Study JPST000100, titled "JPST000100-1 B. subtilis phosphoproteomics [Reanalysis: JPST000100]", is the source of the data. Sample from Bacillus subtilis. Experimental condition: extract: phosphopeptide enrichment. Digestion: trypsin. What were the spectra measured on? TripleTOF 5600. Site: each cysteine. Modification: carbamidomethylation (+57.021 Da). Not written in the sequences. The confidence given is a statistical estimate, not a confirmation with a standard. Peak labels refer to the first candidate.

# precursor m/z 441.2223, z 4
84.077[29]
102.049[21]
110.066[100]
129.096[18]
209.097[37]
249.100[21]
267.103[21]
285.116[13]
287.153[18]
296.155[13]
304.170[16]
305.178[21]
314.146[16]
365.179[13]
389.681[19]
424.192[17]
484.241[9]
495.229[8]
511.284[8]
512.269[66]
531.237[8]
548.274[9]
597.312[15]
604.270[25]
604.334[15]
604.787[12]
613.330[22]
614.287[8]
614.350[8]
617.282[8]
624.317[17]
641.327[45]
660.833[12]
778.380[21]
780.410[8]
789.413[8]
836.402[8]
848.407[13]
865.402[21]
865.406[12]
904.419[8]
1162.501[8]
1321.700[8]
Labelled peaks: 287.153 b2-NH3, 305.178 y3, 365.179 b9+++, 484.241 y9-NH3++, 512.269 b4, 641.327 b5, 660.833 b11++, 778.380 b6, 780.410 y7-H2O, 865.406 b7
Peptide matches:
* FRAHEHSVENLHASK	0.98
Mods: none | Chemical formula: C76H116N26O23 | Monoisotopic mass: 1760.8707 Da | Precursor mass error: -6.0 ppm | Explained intensity: 28% | Bond coverage: 7 of 14 | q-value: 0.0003 | Taxon: Bacillus subtilis | Precursor neutral mass: 1760.860 Da